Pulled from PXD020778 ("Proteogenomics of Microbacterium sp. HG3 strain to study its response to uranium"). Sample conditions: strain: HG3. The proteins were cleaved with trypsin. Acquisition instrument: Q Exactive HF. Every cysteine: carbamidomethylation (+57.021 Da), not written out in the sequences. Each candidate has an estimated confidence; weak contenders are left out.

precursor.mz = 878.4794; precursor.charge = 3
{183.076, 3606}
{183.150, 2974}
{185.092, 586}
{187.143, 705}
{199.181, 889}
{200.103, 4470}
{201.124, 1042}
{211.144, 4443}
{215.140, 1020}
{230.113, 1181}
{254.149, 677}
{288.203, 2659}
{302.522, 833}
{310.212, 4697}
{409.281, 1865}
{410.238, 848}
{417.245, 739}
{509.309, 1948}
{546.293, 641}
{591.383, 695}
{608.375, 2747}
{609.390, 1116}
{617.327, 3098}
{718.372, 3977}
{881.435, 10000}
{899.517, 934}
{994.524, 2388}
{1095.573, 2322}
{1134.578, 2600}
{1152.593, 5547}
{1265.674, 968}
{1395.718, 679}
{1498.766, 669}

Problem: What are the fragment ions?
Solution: 288.20 -> y2, 417.25 -> y3, 546.29 -> y4, 617.33 -> y5, 718.37 -> y6, 881.44 -> y7, 994.52 -> y8, 1095.57 -> y9, 1152.59 -> y10, 1265.67 -> y11, 200.10 -> b2, 410.24 -> b4, 509.31 -> b5, 608.38 -> b6, 1134.58 -> y10-H2O, 183.08 -> b2-NH3, 183.15 -> int. PL-CO, 187.14 -> int. IT-CO, 201.12 -> int. SI, 211.14 -> int. PL, 215.14 -> int. IT, 230.11 -> int. TQ, 310.21 -> int. PLV, 409.28 -> int. PLVV

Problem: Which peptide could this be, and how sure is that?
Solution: AQPLVVSITQTTELGTLYTAEEIR, probability 90%

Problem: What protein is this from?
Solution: Low specificity L-threonine aldolase (PWF71_14055, A0AAJ5VA00, Microbacterium maritypicum), residues 138 to 161; number of other genes with the same peptide: 2.